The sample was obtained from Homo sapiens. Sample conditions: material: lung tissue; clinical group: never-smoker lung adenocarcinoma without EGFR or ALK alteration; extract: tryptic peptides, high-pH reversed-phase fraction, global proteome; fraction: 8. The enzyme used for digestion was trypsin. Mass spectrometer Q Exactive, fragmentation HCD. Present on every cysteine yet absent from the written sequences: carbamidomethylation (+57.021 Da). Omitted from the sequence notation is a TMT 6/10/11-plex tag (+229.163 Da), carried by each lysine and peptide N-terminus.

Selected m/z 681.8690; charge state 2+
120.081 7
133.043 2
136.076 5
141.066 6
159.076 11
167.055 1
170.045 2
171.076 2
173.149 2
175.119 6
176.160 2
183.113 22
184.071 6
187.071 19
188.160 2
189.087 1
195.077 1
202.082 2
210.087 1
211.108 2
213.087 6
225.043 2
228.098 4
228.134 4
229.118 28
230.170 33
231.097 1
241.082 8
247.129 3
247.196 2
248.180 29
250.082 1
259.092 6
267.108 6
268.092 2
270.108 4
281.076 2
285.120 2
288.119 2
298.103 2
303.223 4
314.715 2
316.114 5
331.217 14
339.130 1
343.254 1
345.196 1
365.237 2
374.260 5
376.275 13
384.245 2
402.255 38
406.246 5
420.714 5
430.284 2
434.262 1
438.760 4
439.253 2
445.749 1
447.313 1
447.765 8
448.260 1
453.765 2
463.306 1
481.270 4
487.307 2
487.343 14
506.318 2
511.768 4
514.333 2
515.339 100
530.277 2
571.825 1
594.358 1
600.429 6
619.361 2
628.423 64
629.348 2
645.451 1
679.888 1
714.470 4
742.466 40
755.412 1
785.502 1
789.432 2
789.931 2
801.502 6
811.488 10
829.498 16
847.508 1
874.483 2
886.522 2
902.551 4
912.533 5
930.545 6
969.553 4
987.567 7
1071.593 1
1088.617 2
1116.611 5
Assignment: TALINSTGEEV - very high
Modifications: only the fixed ones; Mass error: -0.5 ppm; Intensity explained: 71%; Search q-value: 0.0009; Source protein: Prelamin-A/C (LMNA, P02545); Protein positions: 528-538; Organism: Homo sapiens; Peptide ends: one end was not made by the enzyme
Assignments: {"y(2)+": 247.129, "b(1)+": 331.217, "b(2)+": 402.255, "b(3)+": 515.339, "b(4)+": 628.423, "b(5)+": 742.466, "b(6)+": 829.498, "b(7)+": 930.545, "b(8)+": 987.567, "b(9)+": 1116.611, "y(2)-H2O+": 229.118, "b(2)-H2O+": 384.245, "b(6)-H2O+": 811.488, "b(7)-H2O+": 912.533, "b(8)-H2O+": 969.553, "a(1)+": 303.223, "a(2)+": 374.260, "a(3)+": 487.343, "a(4)+": 600.429, "a(5)+": 714.470, "a(6)+": 801.502, "a(7)+": 902.551, "a(9)+": 1088.617, "int(TG-H2O)": 141.066, "int(TG)": 159.076, "int(ST-H2O)": 171.076, "int(NS-H2O)": 184.071, "int(GE)": 187.071, "int(ST)": 189.087, "int(NS)": 202.082, "int(IN)": 228.134, "int(EE-CO)": 231.097, "int(EE-H2O)": 241.082, "int(EE)": 259.092, "int(TGE-H2O)": 270.108, "int(TGE)": 288.119, "int(GEE-H2O)": 298.103, "int(GEE)": 316.114, "whole tag": 230.170}